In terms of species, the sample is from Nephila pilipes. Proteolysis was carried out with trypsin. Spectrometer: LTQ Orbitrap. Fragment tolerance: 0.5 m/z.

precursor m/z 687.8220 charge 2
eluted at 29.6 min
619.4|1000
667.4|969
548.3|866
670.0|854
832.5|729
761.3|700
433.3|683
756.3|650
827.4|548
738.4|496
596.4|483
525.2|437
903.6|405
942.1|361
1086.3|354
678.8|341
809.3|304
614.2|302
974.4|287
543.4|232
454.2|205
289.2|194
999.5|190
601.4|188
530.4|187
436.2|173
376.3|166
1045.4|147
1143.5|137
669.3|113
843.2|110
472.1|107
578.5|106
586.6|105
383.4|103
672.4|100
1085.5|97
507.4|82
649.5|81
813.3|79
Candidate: GGSGAAAAAAAGSGEGGR (confident)
Mods: none
Monoisotopic mass: 1373.6284 Da
Error: +0.8 ppm
Intensity explained: 60%
Backbone bonds with an ion: 9 of 17
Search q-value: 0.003
Protein match: Major ampullate spidroin 3B variant 1 (MaSp3B1, A0A8X6QY90)
Protein positions: 449-466
Organism: Nephila pilipes
Specificity: one end was not made by the enzyme
Order not shown by the fragments: G1-A5, S13-E15, G17-R18
Matched peaks: 289.2 y3, 383.4 b6-H2O, 454.2 b7-H2O, 472.1 b7, 525.2 b8-H2O, 543.4 b8, 578.5 y15-H2O²⁺, 601.4 y7-H2O, 614.2 b9, 619.4 y7, 667.4 b10-H2O, 672.4 y8-H2O, 678.8 parent-H2O²⁺, 738.4 b11-H2O, 756.3 b11, 761.3 y9, 813.3 b12, 832.5 y10, 903.6 y11, 974.4 y12, 1045.4 y13, 1086.3 b15, 1143.5 b16